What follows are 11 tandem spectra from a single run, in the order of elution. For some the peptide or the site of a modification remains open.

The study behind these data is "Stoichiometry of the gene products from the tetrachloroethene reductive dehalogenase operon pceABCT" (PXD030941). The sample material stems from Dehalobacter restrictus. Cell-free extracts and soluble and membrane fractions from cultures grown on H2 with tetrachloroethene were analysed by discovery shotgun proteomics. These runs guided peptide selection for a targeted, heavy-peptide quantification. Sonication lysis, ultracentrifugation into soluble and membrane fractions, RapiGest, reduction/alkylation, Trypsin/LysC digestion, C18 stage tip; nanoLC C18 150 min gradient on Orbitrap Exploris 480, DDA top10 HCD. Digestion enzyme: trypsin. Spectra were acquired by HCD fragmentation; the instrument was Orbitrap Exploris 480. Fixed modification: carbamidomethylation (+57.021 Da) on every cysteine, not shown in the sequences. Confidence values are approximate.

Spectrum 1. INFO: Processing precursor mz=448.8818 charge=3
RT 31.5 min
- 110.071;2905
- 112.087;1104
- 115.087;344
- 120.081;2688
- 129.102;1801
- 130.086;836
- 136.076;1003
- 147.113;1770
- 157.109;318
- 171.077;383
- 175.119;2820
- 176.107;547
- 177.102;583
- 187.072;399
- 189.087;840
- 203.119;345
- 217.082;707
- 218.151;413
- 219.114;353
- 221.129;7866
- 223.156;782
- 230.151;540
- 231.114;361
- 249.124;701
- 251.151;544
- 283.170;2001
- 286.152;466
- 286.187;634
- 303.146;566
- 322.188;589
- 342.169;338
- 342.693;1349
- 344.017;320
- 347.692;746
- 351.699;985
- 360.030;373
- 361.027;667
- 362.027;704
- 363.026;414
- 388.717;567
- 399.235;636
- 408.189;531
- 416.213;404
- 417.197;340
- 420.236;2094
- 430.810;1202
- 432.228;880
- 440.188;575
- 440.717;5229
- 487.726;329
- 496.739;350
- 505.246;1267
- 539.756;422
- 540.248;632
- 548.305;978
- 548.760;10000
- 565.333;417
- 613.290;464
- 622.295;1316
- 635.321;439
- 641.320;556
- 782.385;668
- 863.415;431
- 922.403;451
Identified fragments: 548.760 y9++; 221.129 a2; 110.071 immonium H; 175.119 y1; 120.081 immonium F; 283.170 y4++; 622.295 y10++; 505.246 y8++; 112.087 immonium R-NH3; 548.305 y4-NH3; 189.087 int. SE-CO; 347.692 y5++; 217.082 int. SE; 249.124 b2; 540.248 y9-NH3++; 613.290 y10-H2O++; 863.415 y7-NH3; 539.756 y9-H2O++; 565.333 y4; 187.072 int. EG; 231.114 b2-H2O; 157.109 y1-H2O
First choice: TFSEGEEPHRR 99%

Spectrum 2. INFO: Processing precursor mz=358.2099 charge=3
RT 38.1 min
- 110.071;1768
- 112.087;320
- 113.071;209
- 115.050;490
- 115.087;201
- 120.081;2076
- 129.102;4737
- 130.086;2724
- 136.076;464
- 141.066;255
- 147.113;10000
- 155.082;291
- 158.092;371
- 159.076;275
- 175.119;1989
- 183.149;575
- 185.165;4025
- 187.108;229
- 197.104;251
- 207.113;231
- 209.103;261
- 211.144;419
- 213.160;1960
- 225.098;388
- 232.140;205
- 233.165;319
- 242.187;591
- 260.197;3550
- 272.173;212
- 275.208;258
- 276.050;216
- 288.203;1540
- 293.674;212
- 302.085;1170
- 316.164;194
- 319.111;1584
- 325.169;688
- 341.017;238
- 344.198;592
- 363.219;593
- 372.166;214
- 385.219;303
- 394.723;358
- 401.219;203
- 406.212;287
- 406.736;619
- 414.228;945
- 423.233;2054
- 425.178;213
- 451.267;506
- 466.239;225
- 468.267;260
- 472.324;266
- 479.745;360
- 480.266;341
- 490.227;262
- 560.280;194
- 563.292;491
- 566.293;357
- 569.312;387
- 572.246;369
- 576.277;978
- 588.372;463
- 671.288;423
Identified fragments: 147.113 y1; 129.102 y1-H2O; 130.086 y1-NH3; 120.081 immonium F; 110.071 immonium H; 406.736 y7++; 363.219 y6++; 588.372 y5; 480.266 y8++; 233.165 a2; 275.208 y2; 372.166 int. FSH; 425.178 int. SHAE
First choice: LFSHAELKK 99%

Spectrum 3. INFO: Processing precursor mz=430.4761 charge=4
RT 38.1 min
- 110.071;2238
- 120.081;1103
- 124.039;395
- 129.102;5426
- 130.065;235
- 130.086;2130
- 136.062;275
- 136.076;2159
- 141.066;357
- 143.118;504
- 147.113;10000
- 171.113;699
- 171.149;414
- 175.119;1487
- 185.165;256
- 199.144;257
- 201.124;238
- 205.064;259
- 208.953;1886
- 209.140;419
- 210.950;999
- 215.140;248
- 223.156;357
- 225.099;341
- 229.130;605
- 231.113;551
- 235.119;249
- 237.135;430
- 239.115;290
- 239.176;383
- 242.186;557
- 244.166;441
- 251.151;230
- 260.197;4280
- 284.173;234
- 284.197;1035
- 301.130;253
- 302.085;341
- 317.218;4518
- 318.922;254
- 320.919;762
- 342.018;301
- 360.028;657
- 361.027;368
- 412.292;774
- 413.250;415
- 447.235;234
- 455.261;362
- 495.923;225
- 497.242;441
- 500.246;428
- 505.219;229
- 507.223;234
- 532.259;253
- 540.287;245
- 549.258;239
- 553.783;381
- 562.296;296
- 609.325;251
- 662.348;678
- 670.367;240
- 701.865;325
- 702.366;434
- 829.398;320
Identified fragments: 147.113 y1; 129.102 y1-H2O; 110.071 immonium H; 130.086 y1-NH3; 497.242 b9++; 237.135 b2; 500.246 y4; 209.140 a2; 553.783 b10++
First choice: HVDTEGRPTLITHDK 60%

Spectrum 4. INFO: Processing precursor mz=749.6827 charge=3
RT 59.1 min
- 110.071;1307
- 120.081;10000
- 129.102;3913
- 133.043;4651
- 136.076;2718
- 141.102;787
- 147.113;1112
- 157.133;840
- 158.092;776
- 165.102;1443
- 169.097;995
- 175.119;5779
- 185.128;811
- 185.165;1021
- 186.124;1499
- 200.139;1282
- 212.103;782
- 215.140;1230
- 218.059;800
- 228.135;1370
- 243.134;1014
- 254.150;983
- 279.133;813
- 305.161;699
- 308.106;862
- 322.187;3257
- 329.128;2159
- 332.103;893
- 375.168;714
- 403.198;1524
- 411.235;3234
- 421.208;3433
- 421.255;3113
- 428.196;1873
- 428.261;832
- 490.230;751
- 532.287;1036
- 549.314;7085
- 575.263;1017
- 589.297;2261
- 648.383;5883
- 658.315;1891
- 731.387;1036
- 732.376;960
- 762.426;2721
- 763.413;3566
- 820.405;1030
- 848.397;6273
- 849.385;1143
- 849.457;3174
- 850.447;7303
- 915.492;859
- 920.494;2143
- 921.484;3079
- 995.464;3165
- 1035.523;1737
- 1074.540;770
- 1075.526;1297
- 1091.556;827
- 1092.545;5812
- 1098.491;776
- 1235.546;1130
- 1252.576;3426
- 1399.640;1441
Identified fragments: 120.081 immonium F; 850.447 y7; 549.314 y4; 848.397 b7; 648.383 y5; 1092.545 y10; 175.119 y1; 133.043 immonium C(cam); 763.413 y6; 421.208 b3; 1252.576 y11; 322.187 y2; 995.464 b8; 421.255 y3; 921.484 y8; 136.076 immonium Y; 589.297 b5; 329.128 int. PAC; 428.196 int. PACV; 1035.523 y9; 403.198 b3-H2O; 1399.640 y12; 228.135 int. VQ; 1075.526 y10-NH3; 200.139 int. VQ-CO; 1235.546 y11-NH3; 532.287 y4-NH3; 820.405 a7; 575.263 int. PACVF; 169.097 int. PA; 332.103 int. CGN; 308.106 int. FC; 218.059 int. CG; 141.102 int. PA-CO; 158.092 y1-NH3; 1074.540 y10-H2O; 375.168 b6++; 305.161 y2-NH3
First choice: KYEPACVFCGNASN(+0.98)VQVFR 60%; alternatively KYEPACVFCGN(+0.98)ASNVQVFR 35%

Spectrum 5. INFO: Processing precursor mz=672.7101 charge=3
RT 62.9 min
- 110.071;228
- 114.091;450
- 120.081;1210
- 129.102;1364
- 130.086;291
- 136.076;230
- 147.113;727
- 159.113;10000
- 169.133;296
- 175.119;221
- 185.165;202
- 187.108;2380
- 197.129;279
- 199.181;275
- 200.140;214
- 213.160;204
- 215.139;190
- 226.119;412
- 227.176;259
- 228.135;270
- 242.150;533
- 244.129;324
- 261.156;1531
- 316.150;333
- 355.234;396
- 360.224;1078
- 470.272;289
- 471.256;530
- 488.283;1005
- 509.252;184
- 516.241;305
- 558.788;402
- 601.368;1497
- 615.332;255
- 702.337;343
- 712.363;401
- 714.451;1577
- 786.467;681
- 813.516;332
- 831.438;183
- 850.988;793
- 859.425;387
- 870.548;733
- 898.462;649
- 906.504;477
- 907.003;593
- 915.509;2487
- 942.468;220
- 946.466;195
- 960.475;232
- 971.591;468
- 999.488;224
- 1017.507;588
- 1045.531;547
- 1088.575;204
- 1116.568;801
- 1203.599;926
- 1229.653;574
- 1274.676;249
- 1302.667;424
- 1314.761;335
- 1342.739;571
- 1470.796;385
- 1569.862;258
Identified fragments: 159.113 a2; 915.509 y16++; 187.108 b2; 714.451 y6; 261.156 y2; 601.368 y5; 129.102 y1-H2O; 120.081 immonium F; 360.224 y3; 488.283 y4; 1203.599 b11; 850.988 y15++; 870.548 y8; 147.113 y1; 786.467 y14++; 898.462 b8; 907.003 y16-NH3++; 1045.531 b9; 242.150 int. LQ; 471.256 y4-NH3; 906.504 y16-H2O++; 971.591 y9; 1302.667 b12; 355.234 int. LLQ; 702.337 b6; 316.150 b3; 813.516 y7; 244.129 y2-NH3; 516.241 int. EETR; 169.133 int. PV-CO; 130.086 y1-NH3; 470.272 y4-H2O; 197.129 int. PV; 199.181 int. LL-CO; 228.135 int. QV; 227.176 int. LL; 1274.676 a12; 200.140 int. QV-CO; 213.160 int. VL; 185.165 int. VL-CO
First choice: SVEETRPVFTGVLLQVNK 99%

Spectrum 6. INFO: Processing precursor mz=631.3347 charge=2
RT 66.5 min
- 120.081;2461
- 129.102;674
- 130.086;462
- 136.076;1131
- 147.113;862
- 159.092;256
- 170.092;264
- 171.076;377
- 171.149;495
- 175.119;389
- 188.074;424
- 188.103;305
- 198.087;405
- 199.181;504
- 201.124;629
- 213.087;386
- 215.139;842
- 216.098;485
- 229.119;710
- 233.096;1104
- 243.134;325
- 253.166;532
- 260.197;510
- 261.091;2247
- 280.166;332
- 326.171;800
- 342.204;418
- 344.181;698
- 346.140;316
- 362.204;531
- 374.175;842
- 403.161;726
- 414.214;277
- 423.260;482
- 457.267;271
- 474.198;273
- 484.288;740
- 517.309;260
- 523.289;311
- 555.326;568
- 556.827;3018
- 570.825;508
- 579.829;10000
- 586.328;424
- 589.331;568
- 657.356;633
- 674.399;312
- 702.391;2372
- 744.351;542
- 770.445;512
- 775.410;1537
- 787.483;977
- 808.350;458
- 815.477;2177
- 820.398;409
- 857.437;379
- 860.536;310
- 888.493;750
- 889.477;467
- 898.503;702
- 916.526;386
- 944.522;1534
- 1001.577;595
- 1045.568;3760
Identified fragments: 1045.568 y9; 120.081 immonium F; 136.076 immonium Y; 147.113 y1; 403.161 b4-NH3; 898.503 y8; 129.102 y1-H2O; 657.356 y5; 770.445 y6; 260.197 y2; 216.098 b2; 423.260 y3; 130.086 y1-NH3; 586.328 y4; 820.398 b8-H2O; 198.087 b2-H2O; 346.140 b3-NH3; 523.289 y9++; 188.103 a2; 474.198 b5-NH3
First choice: QSFGALAYYLK selected as M+1 99%

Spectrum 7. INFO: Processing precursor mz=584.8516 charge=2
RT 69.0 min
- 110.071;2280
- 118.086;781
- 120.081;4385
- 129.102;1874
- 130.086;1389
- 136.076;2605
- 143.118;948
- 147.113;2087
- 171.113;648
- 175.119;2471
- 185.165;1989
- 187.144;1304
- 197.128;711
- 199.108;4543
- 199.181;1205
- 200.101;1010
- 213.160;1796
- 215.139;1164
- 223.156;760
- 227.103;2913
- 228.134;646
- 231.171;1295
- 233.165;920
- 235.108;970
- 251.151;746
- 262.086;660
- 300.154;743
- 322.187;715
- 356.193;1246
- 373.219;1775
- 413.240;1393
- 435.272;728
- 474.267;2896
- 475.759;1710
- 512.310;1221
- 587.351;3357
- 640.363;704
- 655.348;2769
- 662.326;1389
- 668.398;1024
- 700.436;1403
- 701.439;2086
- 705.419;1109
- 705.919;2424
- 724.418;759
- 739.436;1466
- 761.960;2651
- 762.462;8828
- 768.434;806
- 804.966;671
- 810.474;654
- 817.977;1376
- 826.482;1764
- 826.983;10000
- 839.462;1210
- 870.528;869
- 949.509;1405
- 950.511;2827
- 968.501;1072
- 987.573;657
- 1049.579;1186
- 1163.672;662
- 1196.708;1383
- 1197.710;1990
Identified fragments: 185.165 a2; 213.160 b2; 739.436 b8; 413.240 b4; 231.171 y2; 512.310 b5; 668.398 b7; 118.086 y1; 640.363 y7-NH3; 810.474 b9
First choice: VLAEVVGAAQIV 90%

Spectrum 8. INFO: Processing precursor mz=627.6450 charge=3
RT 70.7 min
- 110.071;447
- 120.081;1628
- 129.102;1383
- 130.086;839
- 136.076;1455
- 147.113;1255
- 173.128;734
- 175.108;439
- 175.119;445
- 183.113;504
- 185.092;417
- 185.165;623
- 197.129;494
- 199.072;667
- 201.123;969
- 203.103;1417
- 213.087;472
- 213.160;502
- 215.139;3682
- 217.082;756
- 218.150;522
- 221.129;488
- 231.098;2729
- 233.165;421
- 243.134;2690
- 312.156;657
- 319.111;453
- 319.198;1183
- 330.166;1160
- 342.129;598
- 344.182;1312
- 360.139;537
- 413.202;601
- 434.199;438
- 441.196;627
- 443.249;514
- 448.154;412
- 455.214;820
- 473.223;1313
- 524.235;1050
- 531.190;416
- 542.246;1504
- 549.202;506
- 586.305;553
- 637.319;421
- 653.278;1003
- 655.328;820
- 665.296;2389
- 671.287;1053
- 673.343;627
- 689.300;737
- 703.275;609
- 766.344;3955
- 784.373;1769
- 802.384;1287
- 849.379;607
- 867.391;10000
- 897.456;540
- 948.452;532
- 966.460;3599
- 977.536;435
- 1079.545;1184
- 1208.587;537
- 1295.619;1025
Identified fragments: 784.373 y13++; 201.123 b2; 655.328 y11++; 173.128 a2; 897.456 y15++; 443.249 b4; 183.113 b2-H2O; 175.119 y1
First choice: SLIEEDKVELAAELLR with an iron(III) ion in place of three protons (+52.911 Da) (unlocalised) 40%

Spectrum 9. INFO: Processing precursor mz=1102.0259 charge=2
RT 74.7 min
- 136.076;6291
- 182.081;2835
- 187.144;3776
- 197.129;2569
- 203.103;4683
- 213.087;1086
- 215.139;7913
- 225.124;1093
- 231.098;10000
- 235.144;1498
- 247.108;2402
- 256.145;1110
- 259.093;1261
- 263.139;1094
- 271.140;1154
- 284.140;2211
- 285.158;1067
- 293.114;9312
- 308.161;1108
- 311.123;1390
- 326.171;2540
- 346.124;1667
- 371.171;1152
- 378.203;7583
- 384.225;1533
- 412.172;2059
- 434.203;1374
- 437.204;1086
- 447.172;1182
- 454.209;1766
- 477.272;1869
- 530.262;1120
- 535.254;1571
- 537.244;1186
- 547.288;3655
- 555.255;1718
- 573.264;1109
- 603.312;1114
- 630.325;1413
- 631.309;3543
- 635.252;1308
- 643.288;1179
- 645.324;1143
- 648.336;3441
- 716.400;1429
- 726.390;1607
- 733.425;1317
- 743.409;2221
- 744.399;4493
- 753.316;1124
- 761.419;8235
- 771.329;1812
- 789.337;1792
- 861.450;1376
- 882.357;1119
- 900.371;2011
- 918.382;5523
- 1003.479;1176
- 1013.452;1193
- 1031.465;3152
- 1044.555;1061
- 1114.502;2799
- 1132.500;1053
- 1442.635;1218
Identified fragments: 231.098 int. TE; 293.114 y2-H2O; 761.419 b7; 215.139 b2; 378.203 b3; 136.076 immonium Y; 203.103 int. TT; 744.399 b7-NH3; 187.144 a2; 631.309 b6-NH3; 648.336 b6; 182.081 y1; 197.129 b2-H2O; 743.409 b7-H2O; 284.140 int. PW; 412.172 y3; 477.272 b4; 346.124 int. SEE; 384.225 int. VGNL; 235.144 int. YV-CO; 630.325 b6-H2O; 311.123 y2; 434.203 int. YVGN; 733.425 a7; 259.093 int. EE; 1442.635 y12; 447.172 int. TSEE; 271.140 int. VGN; 371.171 int. PWS; 256.145 int. PW-CO; 573.264 int. PWSTT; 263.139 int. YV; 213.087 int. TE-H2O; 285.158 int. GNL; 1044.555 b9
First choice: TLYVGNLPWSTTSEELTEY 99%

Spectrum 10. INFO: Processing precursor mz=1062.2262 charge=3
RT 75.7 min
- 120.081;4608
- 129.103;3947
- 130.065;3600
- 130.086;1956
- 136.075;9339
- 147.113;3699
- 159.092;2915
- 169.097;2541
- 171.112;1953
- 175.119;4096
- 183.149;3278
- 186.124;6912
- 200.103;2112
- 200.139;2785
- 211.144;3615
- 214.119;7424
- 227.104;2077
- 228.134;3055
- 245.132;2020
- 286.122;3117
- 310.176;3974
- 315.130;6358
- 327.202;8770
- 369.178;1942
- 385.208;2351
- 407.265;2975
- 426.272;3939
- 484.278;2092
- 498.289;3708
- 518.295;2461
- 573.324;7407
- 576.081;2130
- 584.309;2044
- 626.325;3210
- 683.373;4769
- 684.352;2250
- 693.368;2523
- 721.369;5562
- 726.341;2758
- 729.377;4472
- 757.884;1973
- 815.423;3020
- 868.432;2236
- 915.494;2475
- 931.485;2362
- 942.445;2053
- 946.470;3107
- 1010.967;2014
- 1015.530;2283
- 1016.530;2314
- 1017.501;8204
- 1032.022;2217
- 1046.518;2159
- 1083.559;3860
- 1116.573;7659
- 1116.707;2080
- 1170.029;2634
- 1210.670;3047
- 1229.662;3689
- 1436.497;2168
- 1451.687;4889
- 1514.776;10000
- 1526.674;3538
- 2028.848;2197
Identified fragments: 1514.776 y14; 136.075 immonium Y; 327.202 b3; 1017.501 y9; 1116.573 y10; 214.119 b2; 573.324 y5; 186.124 a2; 683.373 y6-H2O; 729.377 b7; 310.176 b3-NH3; 129.103 y1-H2O; 426.272 b4; 1083.559 b11; 147.113 y1; 1229.662 y11; 211.144 int. PI; 183.149 int. PI-CO; 286.122 int. PGM; 946.470 y8; 815.423 y7; 684.352 y6-NH3; 245.132 int. ML; 757.884 y14++; 130.086 y1-NH3; 171.112 int. IG
First choice: NVIVSDTPIGSPIITYPGMLVAMNQPSLEK 90%

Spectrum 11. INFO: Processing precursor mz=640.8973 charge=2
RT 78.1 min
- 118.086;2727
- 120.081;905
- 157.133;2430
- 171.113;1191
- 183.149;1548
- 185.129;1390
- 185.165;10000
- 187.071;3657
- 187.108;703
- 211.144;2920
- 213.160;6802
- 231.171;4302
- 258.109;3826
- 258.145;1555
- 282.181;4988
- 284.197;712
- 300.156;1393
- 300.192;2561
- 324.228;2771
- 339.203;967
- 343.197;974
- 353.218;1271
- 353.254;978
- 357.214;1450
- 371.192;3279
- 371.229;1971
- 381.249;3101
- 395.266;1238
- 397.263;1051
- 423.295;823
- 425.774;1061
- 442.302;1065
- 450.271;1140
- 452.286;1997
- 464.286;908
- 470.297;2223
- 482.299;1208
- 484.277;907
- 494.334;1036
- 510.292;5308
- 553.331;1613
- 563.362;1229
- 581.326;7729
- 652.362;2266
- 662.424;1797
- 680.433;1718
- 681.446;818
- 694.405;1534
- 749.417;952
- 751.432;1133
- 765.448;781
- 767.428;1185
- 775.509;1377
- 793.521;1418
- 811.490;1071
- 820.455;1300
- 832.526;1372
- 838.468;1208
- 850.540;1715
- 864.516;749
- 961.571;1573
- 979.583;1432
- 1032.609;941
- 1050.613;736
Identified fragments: 185.165 a2; 581.326 int. PLLGEA; 213.160 b2; 510.292 int. PLLGE; 282.181 b3-H2O; 231.171 y2; 258.109 int. GEA; 187.071 int. GE; 371.192 int. LGEA; 381.249 b4-H2O; 211.144 int. PL; 324.228 int. PLL; 118.086 y1; 300.192 b3; 157.133 int. AI-CO; 470.297 b5; 452.286 b5-H2O; 371.229 int. LSVA; 662.424 b7-H2O; 680.433 b7; 850.540 b9; 961.571 b10-H2O; 258.145 int. SVA; 183.149 int. PL-CO; 979.583 b10; 793.521 b8; 300.156 int. LGE; 185.129 int. AI; 775.509 b8-H2O; 832.526 b9-H2O; 395.266 int. APLL; 171.113 int. VA; 811.490 y8; 442.302 a5; 1032.609 b11-H2O; 864.516 y9-H2O; 1050.613 b11; 284.197 y3-H2O; 187.108 int. SV
First choice: VLSVAPLLGEAIV 99%